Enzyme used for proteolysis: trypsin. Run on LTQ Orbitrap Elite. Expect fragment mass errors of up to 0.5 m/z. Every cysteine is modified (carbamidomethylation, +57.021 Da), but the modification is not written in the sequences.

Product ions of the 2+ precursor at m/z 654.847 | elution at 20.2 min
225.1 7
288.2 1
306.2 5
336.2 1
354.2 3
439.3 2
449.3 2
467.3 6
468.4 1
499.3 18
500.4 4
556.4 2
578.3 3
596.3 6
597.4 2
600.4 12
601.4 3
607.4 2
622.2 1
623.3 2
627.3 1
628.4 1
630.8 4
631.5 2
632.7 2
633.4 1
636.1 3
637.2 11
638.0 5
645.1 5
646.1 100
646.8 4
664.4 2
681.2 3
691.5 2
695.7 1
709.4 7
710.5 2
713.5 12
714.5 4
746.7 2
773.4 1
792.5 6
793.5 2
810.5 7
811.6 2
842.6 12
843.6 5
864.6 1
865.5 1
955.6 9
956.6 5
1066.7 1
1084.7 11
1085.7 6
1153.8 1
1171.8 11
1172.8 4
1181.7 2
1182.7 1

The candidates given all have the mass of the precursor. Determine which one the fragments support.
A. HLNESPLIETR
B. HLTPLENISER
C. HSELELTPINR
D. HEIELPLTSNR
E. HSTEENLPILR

C, namely HSELELTPINR.

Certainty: 0.99
Annotated peaks:
y4	499.3
y5	600.4
y6	713.5
y7	842.6
y8	955.6
y9	1084.7
y10	1171.8
b2	225.1
b3	354.2
b4	467.3
b5	596.3
b6	709.4
b7	810.5
b5-18	578.3
b6-18	691.5
b7-18	792.5
a4	439.3
prec-18^2	646.1
b4 13C	468.4
y4 13C	500.4
b5 13C	597.4
y5 13C	601.4
b6 13C	710.5
y6 13C	714.5
b7-18 13C	793.5
b7 13C	811.6
y7 13C	843.6
y8 13C	956.6
y9 13C	1085.7
y10 13C	1172.8